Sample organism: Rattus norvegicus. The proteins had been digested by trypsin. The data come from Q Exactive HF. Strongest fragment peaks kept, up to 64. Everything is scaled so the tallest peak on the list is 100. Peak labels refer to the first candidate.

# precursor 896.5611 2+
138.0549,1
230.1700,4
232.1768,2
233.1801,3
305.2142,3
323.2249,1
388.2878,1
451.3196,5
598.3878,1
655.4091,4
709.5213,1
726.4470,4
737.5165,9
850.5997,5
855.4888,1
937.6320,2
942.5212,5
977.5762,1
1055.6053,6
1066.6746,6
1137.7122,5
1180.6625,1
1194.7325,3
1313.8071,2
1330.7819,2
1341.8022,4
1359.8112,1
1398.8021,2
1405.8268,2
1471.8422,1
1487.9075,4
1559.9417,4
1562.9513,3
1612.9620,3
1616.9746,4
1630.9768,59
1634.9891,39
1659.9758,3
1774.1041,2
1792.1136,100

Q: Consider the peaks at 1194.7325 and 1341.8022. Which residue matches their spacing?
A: The match is phenylalanine (F): gap 147.0697, residue mass 147.0684.

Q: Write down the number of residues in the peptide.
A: 8 residues.

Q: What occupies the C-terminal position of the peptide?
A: Lysine, i.e. K.

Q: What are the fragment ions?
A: 305.2142 intact tag, 451.3196 y1, 598.3878 y2, 655.4091 y3, 709.5213 a1, 726.4470 y4, 737.5165 b1, 850.5997 b2, 855.4888 y5, 937.6320 b3, 942.5212 y6, 1055.6053 y7, 1066.6746 b4, 1137.7122 b5, 1194.7325 b6, 1313.8071 a7, 1341.8022 b7, 1792.1136 parent

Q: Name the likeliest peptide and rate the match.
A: [TMTpro]-K[TMTpro]LSEAGFK[TMTpro]
Confidence: confident
Next best: -